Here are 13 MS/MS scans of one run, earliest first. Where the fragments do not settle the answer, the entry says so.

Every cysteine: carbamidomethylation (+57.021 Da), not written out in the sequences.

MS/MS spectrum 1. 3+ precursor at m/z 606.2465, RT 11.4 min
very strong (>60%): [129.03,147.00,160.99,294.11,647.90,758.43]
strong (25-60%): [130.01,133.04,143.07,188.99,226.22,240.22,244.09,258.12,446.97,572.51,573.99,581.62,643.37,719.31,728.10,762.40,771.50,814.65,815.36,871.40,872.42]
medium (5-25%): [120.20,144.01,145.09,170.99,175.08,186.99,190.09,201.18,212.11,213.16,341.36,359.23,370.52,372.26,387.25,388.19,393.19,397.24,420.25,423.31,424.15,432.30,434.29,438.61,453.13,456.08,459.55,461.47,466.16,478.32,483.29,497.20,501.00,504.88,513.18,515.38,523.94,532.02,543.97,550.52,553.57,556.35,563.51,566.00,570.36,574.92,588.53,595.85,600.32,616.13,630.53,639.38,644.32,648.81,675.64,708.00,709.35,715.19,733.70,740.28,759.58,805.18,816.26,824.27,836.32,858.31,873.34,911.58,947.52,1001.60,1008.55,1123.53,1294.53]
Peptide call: TSSSCGGGN(deam)HGYNNEFK
Certainty: 0.45
Runners-up: TSSSCGGGNHGYNN(deam)EFK [0.30]; TSSSCGGGNHGYN(deam)NEFK [0.20]
Precursor neutral mass: 1815.718 Da
Assigned peaks, assuming the first: {"y_1": 147.00, "y_2": 294.11, "y_3": 423.31, "y_7": 871.40, "y_8": 1008.55, "y_8++": 504.88, "y_9": 1123.53, "y_12": 1294.53, "y_12++": 647.90, "y_13++": 728.10, "y_14++": 771.50, "y_15++": 814.65, "y_16++": 858.31, "y_16+++": 572.51, "b_2": 188.99, "y_1-H2O": 129.03, "b_2-H2O": 170.99, "b_3-H2O": 258.12, "a_2": 160.99, "b_15++ or y_14-H2O++": 762.40, "precursor-H2O+++": 600.32, "F immonium": 120.20}

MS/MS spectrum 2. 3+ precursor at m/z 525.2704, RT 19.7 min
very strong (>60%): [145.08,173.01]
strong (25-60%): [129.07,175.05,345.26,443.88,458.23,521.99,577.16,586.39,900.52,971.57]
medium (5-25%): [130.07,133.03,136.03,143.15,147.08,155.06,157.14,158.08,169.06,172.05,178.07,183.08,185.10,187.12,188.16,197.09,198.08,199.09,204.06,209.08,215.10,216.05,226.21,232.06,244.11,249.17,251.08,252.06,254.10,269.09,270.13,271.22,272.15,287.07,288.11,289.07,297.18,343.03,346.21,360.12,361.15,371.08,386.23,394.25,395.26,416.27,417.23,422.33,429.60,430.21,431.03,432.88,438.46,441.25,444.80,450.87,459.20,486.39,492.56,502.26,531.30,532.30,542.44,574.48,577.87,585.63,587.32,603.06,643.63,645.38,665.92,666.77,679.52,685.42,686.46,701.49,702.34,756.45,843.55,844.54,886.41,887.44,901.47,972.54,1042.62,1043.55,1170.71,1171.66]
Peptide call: TAACQAAGSAVKPWR
Certainty: 0.99
Calculated monoisotopic mass: 1572.7831 Da
Precursor mass error: +4.0 ppm
Intensity explained: 47%
Backbone bonds with an ion: 12 of 14
Precursor neutral mass: 1572.789 Da
Assigned peaks: {"y_1": 175.05, "y_3": 458.23, "y_4": 586.39, "y_5": 685.42, "y_6": 756.45, "y_7": 843.55, "y_7++": 422.33, "y_8": 900.52, "y_8++": 450.87, "y_9": 971.57, "y_9++": 486.39, "y_10": 1042.62, "y_10++": 521.99, "y_11": 1170.71, "y_12++": 665.92, "y_13++": 701.49, "b_2": 173.01, "b_3": 244.11, "y_1-H2O": 157.14, "y_1-NH3": 158.08, "y_3-NH3": 441.25, "b_2-H2O": 155.06, "b_3-H2O": 226.21, "b_4-H2O": 386.23, "a_2": 145.08, "y_3 M+1": 459.20, "y_4 M+1": 587.32, "y_5 M+1": 686.46, "y_7 M+1": 844.54, "y_8 M+1": 901.47, "y_9 M+1": 972.54, "y_10 M+1": 1043.55, "y_11 M+1": 1171.66}

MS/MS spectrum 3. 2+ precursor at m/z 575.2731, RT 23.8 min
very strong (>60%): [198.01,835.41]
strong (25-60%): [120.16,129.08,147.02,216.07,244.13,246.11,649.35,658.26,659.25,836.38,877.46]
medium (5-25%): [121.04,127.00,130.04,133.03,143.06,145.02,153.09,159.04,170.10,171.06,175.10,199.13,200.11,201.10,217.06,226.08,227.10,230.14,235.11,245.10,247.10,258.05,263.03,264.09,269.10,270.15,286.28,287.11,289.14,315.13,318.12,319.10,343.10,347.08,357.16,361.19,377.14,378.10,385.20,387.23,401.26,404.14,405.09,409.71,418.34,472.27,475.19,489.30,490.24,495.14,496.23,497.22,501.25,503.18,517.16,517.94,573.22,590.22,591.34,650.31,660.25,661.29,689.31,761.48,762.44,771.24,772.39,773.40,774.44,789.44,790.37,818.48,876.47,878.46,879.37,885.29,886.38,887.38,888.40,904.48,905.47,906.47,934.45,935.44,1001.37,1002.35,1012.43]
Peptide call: GSAVWCQN(deam)VK
Certainty: 0.95
Calculated monoisotopic mass: 1148.5284 Da
Precursor mass error: +2.8 ppm
Intensity explained: 41%
Backbone bonds with an ion: 8 of 9
Precursor neutral mass: 1148.532 Da
Assigned peaks: {"y_1": 147.02, "y_2": 246.11, "y_3": 361.19, "y_4": 489.30, "y_5": 649.35, "y_6": 835.41, "y_6++": 418.34, "y_7": 934.45, "b_2": 145.02, "b_3": 216.07, "b_4": 315.13, "b_5": 501.25, "b_7": 789.44, "b_8": 904.48, "y_1-H2O": 129.08, "y_3-H2O": 343.10, "y_4-NH3": 472.27, "b_2-H2O": 127.00, "b_3-H2O": 198.01, "b_7-H2O": 771.24, "b_8-H2O": 886.38, "a_4": 287.11, "W immonium": 159.04, "y_4 M+1": 490.24, "y_5 M+1": 650.31, "y_6 M+1": 836.38, "y_7 M+1": 935.44}

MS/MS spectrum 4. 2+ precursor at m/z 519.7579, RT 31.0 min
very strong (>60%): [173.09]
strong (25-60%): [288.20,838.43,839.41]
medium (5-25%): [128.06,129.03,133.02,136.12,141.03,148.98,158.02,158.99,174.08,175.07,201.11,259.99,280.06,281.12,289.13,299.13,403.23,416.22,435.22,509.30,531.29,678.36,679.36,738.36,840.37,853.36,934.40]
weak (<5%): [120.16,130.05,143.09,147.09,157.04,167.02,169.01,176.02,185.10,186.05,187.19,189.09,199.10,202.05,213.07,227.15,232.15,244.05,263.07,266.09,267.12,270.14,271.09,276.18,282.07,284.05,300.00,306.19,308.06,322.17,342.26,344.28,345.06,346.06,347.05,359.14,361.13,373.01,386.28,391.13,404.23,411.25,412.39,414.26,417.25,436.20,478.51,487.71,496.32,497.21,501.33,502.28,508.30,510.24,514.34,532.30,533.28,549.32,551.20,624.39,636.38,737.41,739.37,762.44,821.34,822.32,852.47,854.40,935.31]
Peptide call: TVCFQN(deam)LR
Certainty: 0.99
Calculated monoisotopic mass: 1037.4964 Da
Precursor mass error: +4.6 ppm
Intensity explained: 44%
Backbone bonds with an ion: 6 of 7
Precursor neutral mass: 1037.501 Da
Assigned peaks: {"y_1": 175.07, "y_2": 288.20, "y_3": 403.23, "y_4": 531.29, "y_5": 678.36, "y_6": 838.43, "b_2": 201.11, "b_3": 361.13, "b_4": 508.30, "b_5": 636.38, "y_1-NH3": 158.02, "y_6-NH3": 821.34, "a_2": 173.09, "F immonium": 120.16, "y_4 M+1": 532.30, "y_5 M+1": 679.36, "y_6-NH3 M+1": 822.32}

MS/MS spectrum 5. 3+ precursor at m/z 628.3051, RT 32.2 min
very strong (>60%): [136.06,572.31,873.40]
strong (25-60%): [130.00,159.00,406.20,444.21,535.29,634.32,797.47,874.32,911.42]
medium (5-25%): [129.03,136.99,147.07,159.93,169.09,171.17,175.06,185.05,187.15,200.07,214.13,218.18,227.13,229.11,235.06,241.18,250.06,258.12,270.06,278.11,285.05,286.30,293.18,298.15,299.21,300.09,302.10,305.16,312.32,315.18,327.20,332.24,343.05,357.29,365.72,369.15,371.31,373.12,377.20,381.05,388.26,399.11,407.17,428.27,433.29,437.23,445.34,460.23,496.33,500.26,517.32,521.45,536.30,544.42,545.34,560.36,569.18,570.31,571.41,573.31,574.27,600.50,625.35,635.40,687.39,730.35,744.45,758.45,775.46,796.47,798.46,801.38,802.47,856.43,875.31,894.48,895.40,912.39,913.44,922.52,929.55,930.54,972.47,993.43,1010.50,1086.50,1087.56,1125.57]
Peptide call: TRADQWN(deam)VNYVETSAK
Certainty: 0.98
Calculated monoisotopic mass: 1881.8857 Da
Precursor mass error: +4.1 ppm
Intensity explained: 61%
Backbone bonds with an ion: 13 of 15
Precursor neutral mass: 1881.893 Da
Assigned peaks: {"y_1": 147.07, "y_2": 218.18, "y_3": 305.16, "y_4": 406.20, "y_5": 535.29, "y_6": 634.32, "y_7": 797.47, "y_8": 911.42, "y_9": 1010.50, "y_10": 1125.57, "b_2": 258.12, "b_4": 444.21, "b_5": 572.31, "b_6": 758.45, "b_7": 873.40, "b_7++": 437.23, "b_8": 972.47, "b_9": 1086.50, "b_10++": 625.35, "y_4-H2O": 388.26, "y_5-H2O": 517.32, "y_9-NH3": 993.43, "b_2++ or y_1-NH3": 130.00, "Y immonium": 136.06, "W immonium": 159.00, "y_4 M+1": 407.17, "b_4 M+1": 445.34, "y_5 M+1": 536.30, "b_5 M+1": 573.31, "y_6 M+1": 635.40, "y_7 M+1": 798.46, "b_7 M+1": 874.32, "y_8 M+1": 912.39, "b_9 M+1": 1087.56}

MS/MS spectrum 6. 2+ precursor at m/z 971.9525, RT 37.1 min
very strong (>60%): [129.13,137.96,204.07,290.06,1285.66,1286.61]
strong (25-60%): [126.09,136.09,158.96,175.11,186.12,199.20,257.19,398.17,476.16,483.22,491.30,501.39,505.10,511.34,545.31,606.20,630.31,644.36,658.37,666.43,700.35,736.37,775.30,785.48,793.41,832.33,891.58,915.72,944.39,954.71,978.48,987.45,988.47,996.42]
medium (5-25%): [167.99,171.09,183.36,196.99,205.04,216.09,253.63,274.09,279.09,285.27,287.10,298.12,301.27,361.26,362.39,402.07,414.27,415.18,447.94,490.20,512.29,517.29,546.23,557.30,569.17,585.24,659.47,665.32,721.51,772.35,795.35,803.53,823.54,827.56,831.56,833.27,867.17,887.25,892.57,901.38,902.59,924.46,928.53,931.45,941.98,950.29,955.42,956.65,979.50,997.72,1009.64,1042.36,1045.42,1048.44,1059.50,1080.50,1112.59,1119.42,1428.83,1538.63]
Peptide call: IPYHFPEAGVPEN(deam)SNDR
Certainty: 0.70
Runners-up: IPYHFPEAGVPENSN(deam)DR [0.30]
Precursor neutral mass: 1941.890 Da
Assigned peaks, assuming the first: {"y_1": 175.11, "y_2": 290.06, "y_4": 491.30, "y_5": 606.20, "y_7": 832.33, "y_8": 931.45, "y_9": 988.47, "y_10": 1059.50, "y_12": 1285.66, "y_14++": 785.48, "y_15++": 867.17, "y_16++": 915.72, "b_4": 511.34, "b_5": 658.37, "b_8": 955.42, "b_15++": 827.56, "Y immonium": 136.09, "b_4 M+1": 512.29, "y_7 M+1": 833.27, "y_12 M+1": 1286.61}

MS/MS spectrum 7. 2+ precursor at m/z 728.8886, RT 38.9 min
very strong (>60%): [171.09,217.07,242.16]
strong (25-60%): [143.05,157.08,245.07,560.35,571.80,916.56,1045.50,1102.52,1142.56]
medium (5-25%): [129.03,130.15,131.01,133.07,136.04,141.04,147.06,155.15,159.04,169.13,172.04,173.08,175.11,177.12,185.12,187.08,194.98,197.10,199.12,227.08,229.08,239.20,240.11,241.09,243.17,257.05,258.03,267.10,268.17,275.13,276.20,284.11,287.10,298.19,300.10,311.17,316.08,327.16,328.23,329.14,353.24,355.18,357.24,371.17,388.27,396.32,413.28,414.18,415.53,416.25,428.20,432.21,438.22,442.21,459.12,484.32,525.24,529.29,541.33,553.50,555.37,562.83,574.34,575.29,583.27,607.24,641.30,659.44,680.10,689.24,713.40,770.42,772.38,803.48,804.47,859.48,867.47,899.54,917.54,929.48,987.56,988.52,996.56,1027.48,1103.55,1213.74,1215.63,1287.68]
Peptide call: VAAIDALNN(deam)GELQK
Certainty: 0.98
Calculated monoisotopic mass: 1455.7569 Da
Precursor mass error: +3.9 ppm
Intensity explained: 32%
Backbone bonds with an ion: 11 of 13
Precursor neutral mass: 1455.763 Da
Assigned peaks: {"y_1": 147.06, "y_2": 275.13, "y_3": 388.27, "y_5": 574.34, "y_6": 689.24, "y_7": 803.48, "y_8": 916.56, "y_9": 987.56, "y_10": 1102.52, "y_11": 1215.63, "b_2": 171.09, "b_3": 242.16, "b_4": 355.18, "b_6": 541.33, "y_8-NH3": 899.54, "a_2": 143.05, "a_4": 327.16, "a_5": 442.21, "y_5 M+1": 575.29, "y_7 M+1": 804.47, "y_8 M+1": 917.54, "y_9 M+1": 988.52, "y_10 M+1": 1103.55}

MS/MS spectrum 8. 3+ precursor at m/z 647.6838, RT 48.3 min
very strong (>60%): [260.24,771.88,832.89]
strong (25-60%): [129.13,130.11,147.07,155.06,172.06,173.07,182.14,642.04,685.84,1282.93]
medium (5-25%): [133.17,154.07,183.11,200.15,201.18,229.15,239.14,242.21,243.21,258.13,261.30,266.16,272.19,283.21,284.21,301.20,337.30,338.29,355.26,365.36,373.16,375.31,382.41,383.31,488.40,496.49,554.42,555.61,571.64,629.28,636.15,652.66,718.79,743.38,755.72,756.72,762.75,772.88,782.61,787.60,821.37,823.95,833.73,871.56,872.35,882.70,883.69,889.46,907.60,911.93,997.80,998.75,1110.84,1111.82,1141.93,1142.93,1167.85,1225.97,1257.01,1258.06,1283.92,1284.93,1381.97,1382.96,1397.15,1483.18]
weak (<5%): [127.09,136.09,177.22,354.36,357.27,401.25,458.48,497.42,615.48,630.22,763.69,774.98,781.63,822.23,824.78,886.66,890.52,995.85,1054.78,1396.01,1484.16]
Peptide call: QATVGDIN(deam)TERPGILDLK
Certainty: 0.85
Runners-up: other [0.15]
Calculated monoisotopic mass: 1940.0215 Da
Precursor mass error: +4.2 ppm
Intensity explained: 47%
Backbone bonds with an ion: 12 of 17
Precursor neutral mass: 1940.030 Da
Assigned peaks: {"y_1": 147.07, "y_2": 260.24, "y_3": 375.31, "y_4": 488.40, "y_7": 755.72, "y_10++": 571.64, "y_11++": 629.28, "y_12++": 685.84, "y_13++": 743.38, "y_14++": 771.88, "y_15++": 821.37, "y_16++": 871.56, "b_2": 200.15, "b_3": 301.20, "y_1-H2O": 129.13, "y_2-H2O": 242.21, "y_3-H2O": 357.27, "b_2-H2O": 182.14, "b_3-H2O": 283.21, "b_6-H2O": 554.42, "a_2": 172.06, "b_16-H2O++ or b_16-NH3++": 832.89, "precursor-H2O+++": 642.04, "y_7 M+1": 756.72}

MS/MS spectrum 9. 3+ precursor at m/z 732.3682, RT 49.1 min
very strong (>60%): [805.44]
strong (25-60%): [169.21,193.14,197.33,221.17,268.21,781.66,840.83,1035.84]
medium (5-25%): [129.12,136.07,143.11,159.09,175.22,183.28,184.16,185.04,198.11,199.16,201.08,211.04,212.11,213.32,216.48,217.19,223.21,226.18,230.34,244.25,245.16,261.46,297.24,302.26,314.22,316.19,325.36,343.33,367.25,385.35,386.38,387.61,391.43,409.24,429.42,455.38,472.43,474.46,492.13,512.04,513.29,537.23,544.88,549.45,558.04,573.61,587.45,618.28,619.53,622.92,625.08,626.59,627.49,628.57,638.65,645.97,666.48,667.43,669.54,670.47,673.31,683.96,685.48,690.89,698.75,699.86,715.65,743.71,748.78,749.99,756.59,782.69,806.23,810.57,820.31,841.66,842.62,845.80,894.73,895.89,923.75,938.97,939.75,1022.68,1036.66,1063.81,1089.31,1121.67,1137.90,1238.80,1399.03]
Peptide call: GYVPVAPICTDKIN(deam)AADYAR
Certainty: 0.95
Calculated monoisotopic mass: 2194.0729 Da
Precursor mass error: +4.5 ppm
Intensity explained: 22%
Backbone bonds with an ion: 8 of 19
Precursor neutral mass: 2194.083 Da
Assigned peaks: {"y_1": 175.22, "y_3": 409.24, "y_6": 666.48, "y_7": 781.66, "y_9": 1022.68, "y_11": 1238.80, "y_15++": 840.83, "b_2": 221.17, "b_3-H2O": 302.26, "a_2": 193.14, "y_7++ or y_3-H2O": 391.43, "b_6 or b_11++": 587.45, "y_13++ or b_14-H2O++": 756.59, "Y immonium": 136.07, "y_7 M+1": 782.69}

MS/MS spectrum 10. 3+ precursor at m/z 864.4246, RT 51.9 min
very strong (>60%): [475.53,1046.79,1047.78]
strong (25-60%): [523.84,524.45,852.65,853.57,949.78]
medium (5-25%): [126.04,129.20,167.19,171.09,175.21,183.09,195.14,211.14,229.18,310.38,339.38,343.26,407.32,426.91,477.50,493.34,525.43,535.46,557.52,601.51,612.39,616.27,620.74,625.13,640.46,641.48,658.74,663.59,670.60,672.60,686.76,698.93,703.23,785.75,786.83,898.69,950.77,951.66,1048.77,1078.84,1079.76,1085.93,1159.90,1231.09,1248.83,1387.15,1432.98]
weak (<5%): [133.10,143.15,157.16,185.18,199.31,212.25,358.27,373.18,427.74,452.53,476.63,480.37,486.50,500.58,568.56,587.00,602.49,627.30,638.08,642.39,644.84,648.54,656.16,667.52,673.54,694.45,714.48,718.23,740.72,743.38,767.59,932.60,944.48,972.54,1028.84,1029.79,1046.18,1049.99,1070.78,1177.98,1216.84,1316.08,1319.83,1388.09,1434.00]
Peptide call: SSSTGN(deam)LLDKEDLALPPPDYGSASR
Certainty: 0.75
Runners-up: other [0.25]
Precursor neutral mass: 2590.252 Da
Assigned peaks: {"y_5": 477.50, "y_6": 640.46, "y_8": 852.65, "y_8++": 426.91, "y_9": 949.78, "y_9++": 475.53, "y_10": 1046.79, "y_10++": 523.84, "y_11": 1159.90, "b_6": 535.46, "b_7": 648.54, "b_12": 1248.83, "b_12++": 625.13, "b_14": 1432.98, "y_15-H2O++": 785.75, "y_13++ or b_13-H2O++": 672.60, "y_6 M+1": 641.48, "y_8 M+1": 853.57, "y_9 M+1": 950.77, "y_10 M+1": 1047.78, "b_14 M+1": 1434.00}

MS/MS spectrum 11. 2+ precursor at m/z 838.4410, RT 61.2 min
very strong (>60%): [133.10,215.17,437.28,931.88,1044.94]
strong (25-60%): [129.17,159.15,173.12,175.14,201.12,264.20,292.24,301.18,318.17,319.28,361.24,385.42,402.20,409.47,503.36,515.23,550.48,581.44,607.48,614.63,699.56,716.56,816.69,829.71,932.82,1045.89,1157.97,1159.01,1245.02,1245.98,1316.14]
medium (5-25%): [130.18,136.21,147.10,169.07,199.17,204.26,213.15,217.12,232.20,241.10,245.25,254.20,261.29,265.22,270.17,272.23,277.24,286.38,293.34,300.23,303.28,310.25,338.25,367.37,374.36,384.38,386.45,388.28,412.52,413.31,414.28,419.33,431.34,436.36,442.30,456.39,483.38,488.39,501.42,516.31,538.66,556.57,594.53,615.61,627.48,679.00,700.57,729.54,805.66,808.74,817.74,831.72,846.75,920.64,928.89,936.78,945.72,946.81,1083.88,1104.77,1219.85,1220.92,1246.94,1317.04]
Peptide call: SLCASLLDSN(deam)VLVQR
Certainty: 0.95
Calculated monoisotopic mass: 1674.8611 Da
Precursor mass error: +3.8 ppm
Intensity explained: 32%
Backbone bonds with an ion: 12 of 14
Precursor neutral mass: 1674.867 Da
Assigned peaks: {"y_1": 175.14, "y_2": 303.28, "y_3": 402.20, "y_5": 614.63, "y_6": 729.54, "y_7": 816.69, "y_8": 931.88, "y_9": 1044.94, "y_10": 1157.97, "y_11": 1245.02, "b_2": 201.12, "b_3": 361.24, "y_2-NH3": 286.38, "y_3-H2O": 384.38, "b_4-H2O": 414.28, "b_5-H2O": 501.42, "a_2": 173.12, "precursor-H2O++": 829.71, "y_5 M+1": 615.61, "y_7 M+1": 817.74, "y_8 M+1": 932.82, "y_9 M+1": 1045.89, "y_10 M+1": 1159.01, "y_11 M+1": 1245.98}

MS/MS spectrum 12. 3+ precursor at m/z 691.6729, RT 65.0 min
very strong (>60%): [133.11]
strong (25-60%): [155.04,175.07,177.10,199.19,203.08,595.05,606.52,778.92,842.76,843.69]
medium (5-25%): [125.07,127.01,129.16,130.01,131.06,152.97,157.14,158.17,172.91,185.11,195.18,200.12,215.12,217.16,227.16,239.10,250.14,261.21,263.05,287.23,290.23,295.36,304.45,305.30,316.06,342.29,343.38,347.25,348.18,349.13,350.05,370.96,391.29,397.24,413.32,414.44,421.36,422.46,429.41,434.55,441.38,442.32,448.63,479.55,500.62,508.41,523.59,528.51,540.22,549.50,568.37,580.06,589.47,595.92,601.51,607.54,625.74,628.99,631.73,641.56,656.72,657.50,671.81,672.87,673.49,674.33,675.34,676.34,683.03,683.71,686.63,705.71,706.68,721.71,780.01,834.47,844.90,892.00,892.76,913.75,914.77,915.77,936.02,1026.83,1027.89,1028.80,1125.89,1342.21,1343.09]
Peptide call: MASPEDVSEVLAHVGTCLR at M+2
Certainty: 0.99
Calculated monoisotopic mass: 2069.9874 Da
Intensity explained: 25%
Backbone bonds with an ion: 10 of 18
Precursor neutral mass: 2071.997 Da (M+2 peak)
Assigned peaks: {"y_4": 549.50, "y_5": 606.52, "y_6": 705.71, "y_7": 842.76, "y_8": 913.75, "y_9": 1026.83, "y_10": 1125.89, "y_12++": 671.81, "y_16+++": 595.05, "b_2": 203.08, "b_3": 290.23, "b_10++": 523.59, "b_11++": 580.06, "y_1 or a_2": 175.07, "y_5 M+1": 607.54, "y_6 M+1": 706.68}

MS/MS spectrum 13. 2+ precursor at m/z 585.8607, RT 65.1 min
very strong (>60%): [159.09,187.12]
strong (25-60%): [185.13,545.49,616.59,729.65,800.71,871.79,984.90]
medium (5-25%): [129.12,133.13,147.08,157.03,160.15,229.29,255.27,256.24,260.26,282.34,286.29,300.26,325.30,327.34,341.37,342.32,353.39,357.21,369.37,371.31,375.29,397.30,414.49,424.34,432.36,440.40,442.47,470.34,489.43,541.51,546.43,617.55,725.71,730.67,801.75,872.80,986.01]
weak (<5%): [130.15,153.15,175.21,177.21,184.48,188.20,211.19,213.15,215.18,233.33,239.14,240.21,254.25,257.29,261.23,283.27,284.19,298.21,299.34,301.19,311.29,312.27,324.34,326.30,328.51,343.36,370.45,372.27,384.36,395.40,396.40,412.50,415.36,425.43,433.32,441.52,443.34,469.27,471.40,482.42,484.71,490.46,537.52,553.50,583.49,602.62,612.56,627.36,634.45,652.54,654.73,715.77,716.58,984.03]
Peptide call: SVLAALALGN(deam)LK
Certainty: 0.90
Calculated monoisotopic mass: 1169.7020 Da
Precursor mass error: +4.2 ppm
Intensity explained: 63%
Backbone bonds with an ion: 10 of 11
Precursor neutral mass: 1169.707 Da
Assigned peaks: {"y_1": 147.08, "y_2": 260.26, "y_3": 375.29, "y_4": 432.36, "y_5": 545.49, "y_6": 616.59, "y_7": 729.65, "y_8": 800.71, "y_9": 871.79, "y_10": 984.90, "b_2": 187.12, "b_3": 300.26, "b_4": 371.31, "b_5": 442.47, "b_3-H2O": 282.34, "b_4-H2O": 353.39, "b_5-H2O": 424.34, "b_6-H2O": 537.52, "a_2": 159.09, "b_4 M+1": 372.27, "b_5-H2O M+1": 425.43, "y_4 M+1": 433.32, "b_5 M+1": 443.34, "y_5 M+1": 546.43, "y_6 M+1": 617.55, "y_7 M+1": 730.67, "y_8 M+1": 801.75, "y_9 M+1": 872.80, "y_10 M+1": 986.01}

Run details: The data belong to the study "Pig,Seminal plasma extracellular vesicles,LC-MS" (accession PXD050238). The sample originates from Sus scrofa domesticus. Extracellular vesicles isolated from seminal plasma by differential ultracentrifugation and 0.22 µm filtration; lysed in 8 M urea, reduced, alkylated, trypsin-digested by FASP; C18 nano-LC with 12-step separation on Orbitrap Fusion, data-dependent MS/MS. Conditions of this sample: strain: Yorkshire; material: seminal plasma extracellular vesicles; extract: ultracentrifugation-isolated vesicles, urea lysis, FASP trypsin digest. Digestion of the proteins employed trypsin. Instrument = Orbitrap Fusion; fragmentation = HCD. Low-resolution MS/MS; allow 0.5 m/z on fragment masses.